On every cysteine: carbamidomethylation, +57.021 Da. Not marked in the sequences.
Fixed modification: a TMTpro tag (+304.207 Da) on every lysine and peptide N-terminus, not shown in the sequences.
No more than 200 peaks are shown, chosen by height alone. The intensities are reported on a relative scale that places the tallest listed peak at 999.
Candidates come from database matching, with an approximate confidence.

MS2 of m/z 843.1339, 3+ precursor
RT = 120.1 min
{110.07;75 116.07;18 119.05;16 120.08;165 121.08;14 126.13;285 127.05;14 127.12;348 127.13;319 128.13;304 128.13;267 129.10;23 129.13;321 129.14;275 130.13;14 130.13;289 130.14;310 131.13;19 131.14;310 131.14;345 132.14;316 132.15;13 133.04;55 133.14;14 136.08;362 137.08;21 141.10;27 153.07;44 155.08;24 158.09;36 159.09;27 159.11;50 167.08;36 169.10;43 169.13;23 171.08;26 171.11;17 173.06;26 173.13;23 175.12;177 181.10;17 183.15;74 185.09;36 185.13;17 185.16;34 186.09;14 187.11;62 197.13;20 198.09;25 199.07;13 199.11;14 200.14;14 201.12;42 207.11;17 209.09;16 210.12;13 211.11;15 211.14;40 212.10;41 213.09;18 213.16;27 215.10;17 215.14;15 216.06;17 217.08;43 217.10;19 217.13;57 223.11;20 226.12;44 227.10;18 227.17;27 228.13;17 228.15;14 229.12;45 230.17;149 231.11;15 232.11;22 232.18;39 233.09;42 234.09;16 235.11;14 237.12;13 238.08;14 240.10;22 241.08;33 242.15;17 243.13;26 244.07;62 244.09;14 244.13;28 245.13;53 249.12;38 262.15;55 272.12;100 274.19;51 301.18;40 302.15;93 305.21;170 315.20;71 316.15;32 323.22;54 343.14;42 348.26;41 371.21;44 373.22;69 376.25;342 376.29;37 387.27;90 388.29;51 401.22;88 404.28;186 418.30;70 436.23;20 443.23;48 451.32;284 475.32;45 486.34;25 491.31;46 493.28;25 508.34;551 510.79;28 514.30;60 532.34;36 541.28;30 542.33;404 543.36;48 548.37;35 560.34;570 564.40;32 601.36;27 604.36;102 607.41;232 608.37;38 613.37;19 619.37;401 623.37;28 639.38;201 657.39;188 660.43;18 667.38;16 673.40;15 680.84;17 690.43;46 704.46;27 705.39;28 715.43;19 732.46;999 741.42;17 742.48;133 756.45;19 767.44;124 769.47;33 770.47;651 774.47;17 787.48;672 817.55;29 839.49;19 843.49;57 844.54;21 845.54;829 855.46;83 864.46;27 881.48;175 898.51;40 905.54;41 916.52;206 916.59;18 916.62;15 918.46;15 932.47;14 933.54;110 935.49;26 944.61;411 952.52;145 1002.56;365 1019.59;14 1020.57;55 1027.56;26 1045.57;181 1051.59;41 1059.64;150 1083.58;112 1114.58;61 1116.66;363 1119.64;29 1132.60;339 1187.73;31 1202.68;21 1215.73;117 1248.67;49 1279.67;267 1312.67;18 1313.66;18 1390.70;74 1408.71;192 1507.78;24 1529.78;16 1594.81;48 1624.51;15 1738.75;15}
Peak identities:
126.13	reporter
127.12	reporter
127.13	reporter
128.13	reporter
128.13	reporter
129.13	reporter
129.14	reporter
130.13	reporter
130.13	reporter
130.14	reporter
131.13	reporter
131.14	reporter
131.14	reporter
132.14	reporter
132.15	reporter
133.04	Imm-C(cam)
133.14	reporter
272.12	int. VDG
305.21	tag ion
376.29	a1
404.28	b1
451.32	y1
491.31	b2
508.34	y2
601.36	b3-18
607.41	y3
619.37	b3
704.46	a4
715.43	b4-17
732.46	b4
767.44	y4
817.55	a5
845.54	b5
864.46	y5-17
881.48	y5
916.62	a6
935.49	y6-17
944.61	b6
952.52	y6
1051.59	y7
1059.64	b7
1116.66	b8
1187.73	a9
1215.73	b9
1312.67	y9
Proposed peptides:
1. VSQLLVDGVCTVANCVGK - 0.99
Monoisotopic mass: 2526.3795 Da | Explained intensity: 48% | Cleavages seen: 16 of 17 | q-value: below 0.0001 | Source protein: Spartin (Spart, Q8R1X6) | Protein's organism: Mus musculus | Neutral mass: 2526.380 Da | Residues whose order the peaks leave open: C10-T11

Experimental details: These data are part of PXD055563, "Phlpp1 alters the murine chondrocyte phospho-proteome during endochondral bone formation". Sample origin: Mus musculus. Recorded for this sample: material: chondrocytes; extract: total protein (unenriched); fraction: 05. Cleavage enzyme: trypsin. Recorded on Orbitrap Fusion Lumos.